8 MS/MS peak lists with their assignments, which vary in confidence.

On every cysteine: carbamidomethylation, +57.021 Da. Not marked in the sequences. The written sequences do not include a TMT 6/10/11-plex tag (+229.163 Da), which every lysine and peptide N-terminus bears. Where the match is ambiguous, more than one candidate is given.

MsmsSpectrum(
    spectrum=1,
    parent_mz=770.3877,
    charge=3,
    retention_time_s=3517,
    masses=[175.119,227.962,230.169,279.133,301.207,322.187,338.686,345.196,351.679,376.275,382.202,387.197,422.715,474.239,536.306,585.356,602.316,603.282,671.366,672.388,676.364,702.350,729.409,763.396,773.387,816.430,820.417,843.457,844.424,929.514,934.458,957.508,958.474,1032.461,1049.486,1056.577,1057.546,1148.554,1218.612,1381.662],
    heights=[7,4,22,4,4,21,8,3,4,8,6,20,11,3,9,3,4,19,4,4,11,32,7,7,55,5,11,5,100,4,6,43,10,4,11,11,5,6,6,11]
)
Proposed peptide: unidentified

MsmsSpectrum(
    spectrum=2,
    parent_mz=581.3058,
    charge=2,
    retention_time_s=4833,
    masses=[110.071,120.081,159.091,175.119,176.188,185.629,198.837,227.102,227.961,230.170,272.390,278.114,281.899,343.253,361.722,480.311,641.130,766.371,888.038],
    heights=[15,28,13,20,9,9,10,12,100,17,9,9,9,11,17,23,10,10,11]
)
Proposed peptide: no reliable match

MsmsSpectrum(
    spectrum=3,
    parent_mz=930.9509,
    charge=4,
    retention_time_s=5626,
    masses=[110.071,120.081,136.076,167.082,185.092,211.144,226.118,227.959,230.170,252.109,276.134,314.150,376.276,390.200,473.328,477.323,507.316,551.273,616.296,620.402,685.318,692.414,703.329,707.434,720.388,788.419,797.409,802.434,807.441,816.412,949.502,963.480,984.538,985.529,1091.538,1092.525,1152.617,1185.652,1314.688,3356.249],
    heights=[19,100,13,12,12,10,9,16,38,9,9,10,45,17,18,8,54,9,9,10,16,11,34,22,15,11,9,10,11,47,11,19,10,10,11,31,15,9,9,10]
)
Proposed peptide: unknown

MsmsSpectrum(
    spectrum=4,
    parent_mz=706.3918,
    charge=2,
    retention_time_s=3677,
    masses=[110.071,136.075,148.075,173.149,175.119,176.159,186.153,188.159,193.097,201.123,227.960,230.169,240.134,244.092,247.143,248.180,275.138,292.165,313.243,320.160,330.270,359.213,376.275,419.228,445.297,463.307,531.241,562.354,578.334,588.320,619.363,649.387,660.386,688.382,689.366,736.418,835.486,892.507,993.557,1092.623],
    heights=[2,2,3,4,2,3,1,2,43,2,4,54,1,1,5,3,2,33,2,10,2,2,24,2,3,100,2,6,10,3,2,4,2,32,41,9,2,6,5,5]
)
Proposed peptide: no peptide assigned

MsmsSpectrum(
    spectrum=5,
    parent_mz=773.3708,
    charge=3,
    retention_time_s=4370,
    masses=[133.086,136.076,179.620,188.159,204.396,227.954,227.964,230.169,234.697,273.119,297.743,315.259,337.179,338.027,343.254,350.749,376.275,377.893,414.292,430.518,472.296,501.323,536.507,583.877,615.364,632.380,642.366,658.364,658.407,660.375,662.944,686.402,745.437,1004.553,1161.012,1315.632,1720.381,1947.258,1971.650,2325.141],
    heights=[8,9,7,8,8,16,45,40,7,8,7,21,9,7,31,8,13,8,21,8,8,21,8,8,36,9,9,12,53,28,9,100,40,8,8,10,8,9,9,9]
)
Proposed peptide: unknown

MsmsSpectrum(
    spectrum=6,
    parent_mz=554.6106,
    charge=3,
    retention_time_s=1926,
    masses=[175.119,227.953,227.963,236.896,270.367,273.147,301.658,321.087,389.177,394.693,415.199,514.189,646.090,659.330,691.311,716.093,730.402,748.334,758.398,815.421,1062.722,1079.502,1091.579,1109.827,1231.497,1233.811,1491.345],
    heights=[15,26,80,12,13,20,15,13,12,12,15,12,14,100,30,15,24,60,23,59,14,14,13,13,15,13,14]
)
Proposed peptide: SGGGGGGVGVGGGGGGGSSR
Confidence: highly likely
Error: +1.2 ppm | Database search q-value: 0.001
Fragment matches:
175.119	y1
691.311	y9
748.334	y10
659.330	b7
758.398	b8
815.421	b9
389.177	y4-17
415.199	y11-18^2
730.402	a8

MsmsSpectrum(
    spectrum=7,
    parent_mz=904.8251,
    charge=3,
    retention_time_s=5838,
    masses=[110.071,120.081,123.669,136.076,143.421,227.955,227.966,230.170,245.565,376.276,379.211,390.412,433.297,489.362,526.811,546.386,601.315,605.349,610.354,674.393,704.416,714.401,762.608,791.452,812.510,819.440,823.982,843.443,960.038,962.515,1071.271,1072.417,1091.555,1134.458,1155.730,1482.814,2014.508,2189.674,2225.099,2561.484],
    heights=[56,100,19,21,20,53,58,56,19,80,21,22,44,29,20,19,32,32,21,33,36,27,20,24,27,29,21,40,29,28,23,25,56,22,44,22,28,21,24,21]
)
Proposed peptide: FLDVSGNEFSTMPASLQLLGK
Confidence: highly likely
Error: -2.8 ppm | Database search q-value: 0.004
Fragment matches:
376.276	y1
433.297	y2
546.386	y3
1155.730	y9
605.349	b3
704.416	b4
791.452	b5
962.515	b7
1091.555	b8
610.354	int(PASLQL)
120.081	immonium F
230.170	intact tag

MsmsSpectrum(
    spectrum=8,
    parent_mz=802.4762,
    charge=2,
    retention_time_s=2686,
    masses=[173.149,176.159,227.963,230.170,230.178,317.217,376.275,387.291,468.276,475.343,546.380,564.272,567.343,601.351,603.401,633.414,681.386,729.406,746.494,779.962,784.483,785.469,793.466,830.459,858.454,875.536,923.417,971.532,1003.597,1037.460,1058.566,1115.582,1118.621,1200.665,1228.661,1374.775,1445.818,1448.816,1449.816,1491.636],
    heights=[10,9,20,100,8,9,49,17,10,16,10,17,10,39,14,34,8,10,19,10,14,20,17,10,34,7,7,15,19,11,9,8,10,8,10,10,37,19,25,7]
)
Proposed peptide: IQNDISASGLK
Confidence: about even
Fragment matches:
376.275	y1
546.380	y3
633.414	y4
971.532	b7
1058.566	b8
1115.582	b9
1228.661	b10
567.343	b3-18
793.466	precursor-18^2
230.170	intact tag

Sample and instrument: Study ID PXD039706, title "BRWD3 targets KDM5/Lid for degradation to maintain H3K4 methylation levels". The sample was taken from Drosophila melanogaster. Sample details: material: embryos; time: 18-24 h after egg laying; extract: anti-HA immunoprecipitation; mixed conditions: BRWD3-HA IP and Oregon-R control IP, 3 replicates each. Enzymatic digestion was performed using trypsin. The peptide ions were fragmented by HCD; the mass spectrometer was Orbitrap Fusion.